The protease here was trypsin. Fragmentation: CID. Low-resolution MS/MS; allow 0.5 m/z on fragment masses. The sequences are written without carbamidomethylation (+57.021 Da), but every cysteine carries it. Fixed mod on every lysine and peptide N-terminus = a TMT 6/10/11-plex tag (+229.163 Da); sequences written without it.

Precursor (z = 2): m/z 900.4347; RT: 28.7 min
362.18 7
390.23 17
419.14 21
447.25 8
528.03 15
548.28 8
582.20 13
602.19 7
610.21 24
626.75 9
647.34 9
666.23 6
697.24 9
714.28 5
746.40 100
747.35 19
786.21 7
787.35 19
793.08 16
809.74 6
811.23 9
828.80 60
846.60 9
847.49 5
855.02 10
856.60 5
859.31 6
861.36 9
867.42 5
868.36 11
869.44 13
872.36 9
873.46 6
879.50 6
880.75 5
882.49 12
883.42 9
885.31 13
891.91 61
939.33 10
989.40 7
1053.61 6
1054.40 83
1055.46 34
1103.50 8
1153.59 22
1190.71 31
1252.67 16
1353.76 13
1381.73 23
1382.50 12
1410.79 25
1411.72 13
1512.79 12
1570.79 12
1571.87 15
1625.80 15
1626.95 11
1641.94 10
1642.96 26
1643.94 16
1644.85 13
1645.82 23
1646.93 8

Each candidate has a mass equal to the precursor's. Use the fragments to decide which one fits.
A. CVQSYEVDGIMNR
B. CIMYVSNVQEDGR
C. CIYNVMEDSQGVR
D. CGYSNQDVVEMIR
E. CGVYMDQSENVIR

Selected: D, CGYSNQDVVEMIR.

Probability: 99%
Peak labels: 746.40 [y6]; 1054.40 [b7]; 891.91 [p-H2O(2+)]; 1055.46 [b7 13C]; 1190.71 [y10]; 1410.79 [y12]; 610.21 [b3]; 1381.73 [b10]; 1153.59 [b8]; 419.14 [y3 or a2]; 747.35 [y6 13C]; 390.23 [b1]; 1252.67 [b9]; 1625.80 [b12]; 582.20 [a3]; 1411.72 [y12 13C]; 1353.76 [y11]; 1512.79 [b11]; 1626.95 [b12 13C]; 939.33 [b6]; 647.34 [y5]; 811.23 [b5]; 697.24 [b4]; 861.36 [y7]; 447.25 [b2]; 1103.50 [y9]; 548.28 [y4]; 989.40 [y8]; 362.18 [a1]